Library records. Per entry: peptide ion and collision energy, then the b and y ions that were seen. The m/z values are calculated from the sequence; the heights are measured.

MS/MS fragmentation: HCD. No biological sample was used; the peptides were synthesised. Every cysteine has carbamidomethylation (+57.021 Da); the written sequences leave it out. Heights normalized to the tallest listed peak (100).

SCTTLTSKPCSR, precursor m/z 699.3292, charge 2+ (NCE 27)
175.119, 10.59 [y1]
248.070, 24.12 [b2]
349.118, 11.68 [b3]
519.234, 91.41 [y4]
525.274, 17.32 [y9 2+]
563.249, 13.89 [b5]
575.798, 45.92 [y10 2+]
647.329, 25.44 [y5]
664.297, 10.39 [b6]
734.361, 57.67 [y6]
835.409, 100.00 [y7]
948.493, 25.29 [y8]
1049.541, 21.04 [y9]
1150.589, 37.16 [y10]

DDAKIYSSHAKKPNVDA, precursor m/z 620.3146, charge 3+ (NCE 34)
205.082, 34.13 [y2]
231.061, 88.33 [b2]
302.098, 16.21 [b3]
304.150, 3.97 [y3]
421.740, 7.12 [y8 2+]
430.193, 17.96 [b4]
490.270, 31.30 [y9 2+]
509.235, 30.91 [b9 2+]
515.246, 54.98 [y5]
533.786, 15.53 [y10 2+]
543.277, 71.73 [b5]
544.754, 9.72 [b10 2+]
577.302, 24.18 [y11 2+]
608.801, 6.31 [b11 2+]
643.341, 25.85 [y6]
658.833, 79.30 [y12 2+]
672.849, 8.69 [b12 2+]
715.375, 100.00 [y13 2+]
721.375, 5.42 [b13 2+]
771.436, 33.89 [y7]
778.397, 9.31 [b14 2+]
779.423, 41.53 [y14 2+]
793.373, 7.72 [b7]
814.941, 14.77 [y15 2+]
827.931, 6.59 [b15 2+]
842.473, 38.45 [y8]
880.405, 17.09 [b8]
979.532, 5.29 [y9]
1088.501, 3.76 [b10]
1153.596, 4.98 [y11]
1316.659, 2.85 [y12]

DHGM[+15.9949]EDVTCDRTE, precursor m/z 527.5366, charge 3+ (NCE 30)
148.060, 9.72 [y1]
249.108, 2.18 [y2]
253.093, 18.36 [b2]
293.600, 8.11 [b5 2+]
310.115, 4.63 [b3]
340.637, 14.77 [y5 2+]
351.113, 26.54 [b6 2+]
391.161, 30.49 [y6 2+]
400.648, 3.89 [b7 2+]
405.209, 11.01 [y3]
451.171, 17.50 [b8 2+]
457.150, 12.60 [b4]
520.236, 40.65 [y4]
586.193, 20.61 [b5]
666.751, 3.45 [b11 2+]
680.267, 100.00 [y5]
701.220, 68.51 [b6]
781.315, 96.44 [y6]
800.288, 31.37 [b7]
880.383, 7.45 [y7]
901.336, 3.20 [b8]

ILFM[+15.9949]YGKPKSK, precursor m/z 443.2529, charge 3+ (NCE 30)
147.113, 57.71 [y1]
227.175, 14.01 [b2]
230.150, 3.79 [y4 2+]
234.145, 9.10 [y2]
404.240, 5.11 [y7 2+]
459.293, 14.86 [y4]
477.758, 19.67 [y8 2+]
521.279, 5.07 [b4]
551.292, 100.00 [y9 2+]
591.323, 13.18 [b10 2+]
607.834, 77.78 [y10 2+]
644.409, 7.25 [y6]
807.472, 21.57 [y7]
954.508, 8.01 [y8]

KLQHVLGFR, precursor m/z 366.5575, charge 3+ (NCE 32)
175.119, 30.83 [y1]
242.186, 1.77 [b2]
246.650, 0.80 [y4 2+]
254.156, 5.19 [b4 2+]
303.690, 0.50 [b5 2+]
322.187, 4.96 [y2]
364.714, 19.86 [y6 2+]
370.245, 4.55 [b3]
379.209, 73.39 [y3]
428.743, 0.91 [y7 2+]
462.277, 10.23 [b8 2+]
485.285, 1.92 [y8 2+]
492.293, 100.00 [y4]
507.304, 31.81 [b4]
591.361, 36.04 [y5]
606.372, 2.00 [b5]
728.420, 18.96 [y6]
856.479, 1.19 [y7]

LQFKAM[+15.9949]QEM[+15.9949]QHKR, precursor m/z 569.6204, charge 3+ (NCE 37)
175.119, 99.51 [y1]
220.640, 7.04 [y3 2+]
242.150, 100.00 [b2]
303.214, 43.31 [y2]
358.187, 9.95 [y5 2+]
389.218, 9.46 [b3]
440.273, 42.38 [y3]
486.738, 6.73 [y7 2+]
568.331, 32.23 [y4]
659.821, 25.34 [y10 2+]
715.367, 20.28 [y5]
733.356, 42.55 [y11 2+]
735.386, 7.87 [b6]
844.409, 22.55 [y6]
972.468, 14.81 [y7]
1190.541, 12.98 [y9]

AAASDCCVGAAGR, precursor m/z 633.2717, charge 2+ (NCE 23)
143.081, 24.22 [b2]
175.119, 3.17 [y1]
214.119, 22.05 [b3]
232.140, 28.76 [y2]
301.151, 14.23 [b4]
303.178, 27.61 [y3]
374.215, 14.40 [y4]
416.178, 16.47 [b5]
425.687, 4.21 [y8 2+]
431.236, 76.95 [y5]
483.200, 6.02 [y9 2+]
526.716, 32.62 [y10 2+]
530.305, 20.92 [y6]
562.235, 100.00 [y11 2+]
597.753, 13.88 [y12 2+]
690.335, 26.07 [y7]
736.239, 8.04 [b7]
835.307, 18.98 [b8]
850.366, 36.04 [y8]
892.329, 7.20 [b9]
963.366, 11.97 [b10]
965.393, 29.86 [y9]
1034.403, 11.82 [b11]
1052.425, 43.31 [y10]
1123.462, 15.55 [y11]

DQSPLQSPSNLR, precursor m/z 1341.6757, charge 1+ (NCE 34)
175.119, 23.52 [y1]
244.093, 2.40 [b2]
288.203, 7.23 [y2]
331.125, 3.17 [b3]
402.246, 3.09 [y3]
428.178, 1.83 [b4]
541.262, 3.85 [b5]
586.331, 17.82 [y5]
669.320, 3.81 [b6]
673.363, 9.61 [y6]
756.352, 8.72 [b7]
801.421, 3.62 [y7]
914.505, 1.54 [y8]
1011.558, 9.91 [y9]
1098.590, 4.08 [y10]
1167.564, 2.76 [b11]
1226.649, 100.00 [y11]

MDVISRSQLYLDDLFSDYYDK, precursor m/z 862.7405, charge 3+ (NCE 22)
147.113, 9.74 [y1]
262.140, 13.50 [y2]
346.143, 14.06 [b3]
425.203, 13.34 [y3]
459.227, 11.57 [b4]
459.229, 11.57 [b8 2+]
469.201, 3.94 [y7 2+]
515.771, 33.67 [b9 2+]
588.266, 10.94 [y4]
597.303, 45.85 [b10 2+]
653.845, 23.40 [b11 2+]
697.312, 12.00 [y11 2+]
702.360, 5.91 [b6]
703.293, 16.78 [y5]
711.358, 18.99 [b12 2+]
768.872, 69.73 [b13 2+]
778.843, 11.59 [y12 2+]
790.325, 66.41 [y6]
825.414, 37.21 [b14 2+]
835.385, 10.11 [y13 2+]
898.948, 14.03 [b15 2+]
917.451, 19.52 [b8]
937.394, 100.00 [y7]
999.977, 6.37 [b17 2+]
1030.535, 35.60 [b9]
1050.478, 17.59 [y8]
1121.039, 7.29 [y18 2+]
1165.505, 23.19 [y9]
1193.598, 32.59 [b10]
1280.532, 48.73 [y10]
1306.682, 7.17 [b11]
1393.616, 25.85 [y11]
1536.736, 6.51 [b13]
1556.679, 6.27 [y12]